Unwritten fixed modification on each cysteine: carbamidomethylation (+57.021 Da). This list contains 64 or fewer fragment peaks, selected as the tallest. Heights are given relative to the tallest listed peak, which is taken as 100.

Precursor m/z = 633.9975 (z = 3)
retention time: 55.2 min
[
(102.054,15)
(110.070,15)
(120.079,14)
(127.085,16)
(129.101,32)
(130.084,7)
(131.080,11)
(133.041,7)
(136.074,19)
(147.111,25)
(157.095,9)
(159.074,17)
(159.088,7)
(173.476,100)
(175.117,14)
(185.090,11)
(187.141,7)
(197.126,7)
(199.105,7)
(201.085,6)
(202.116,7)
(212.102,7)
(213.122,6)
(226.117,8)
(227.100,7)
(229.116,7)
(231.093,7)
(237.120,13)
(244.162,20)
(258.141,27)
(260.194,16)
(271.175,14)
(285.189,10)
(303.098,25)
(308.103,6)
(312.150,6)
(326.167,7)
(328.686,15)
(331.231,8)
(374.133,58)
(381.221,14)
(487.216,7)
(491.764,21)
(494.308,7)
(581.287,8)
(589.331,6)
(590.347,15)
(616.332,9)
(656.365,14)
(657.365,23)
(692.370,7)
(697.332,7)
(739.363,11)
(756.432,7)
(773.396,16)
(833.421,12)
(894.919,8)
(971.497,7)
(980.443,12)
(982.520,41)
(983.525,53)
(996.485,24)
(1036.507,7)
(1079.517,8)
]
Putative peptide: TGVVETTTEPEVYLHPK [confident, 99%]
PTMs: none
Elemental formula: C85H134N20O29
Mass error: +4.3 ppm
What each peak is:
y8	982.52
y1-H2O	129.10
b3	258.14
y1	147.11
y5	657.37
y8++	491.76
y2	244.16
imm(Y)	136.07
b2	159.07
imm(E)	102.05
imm(H)	110.07
y3	381.22
a2	131.08
PEVYLH internal	739.36
PEV internal	326.17
y6	756.43
y1-NH3	130.08

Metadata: The sample analysed here came from Labeo rohita. Experimental condition: material: intestine tissue; treatment: vehicle (PBS injection); time: 48 hours post infection. Proteins were proteolysed with trypsin. MS2 spectra: HCD, acquired on Orbitrap Fusion.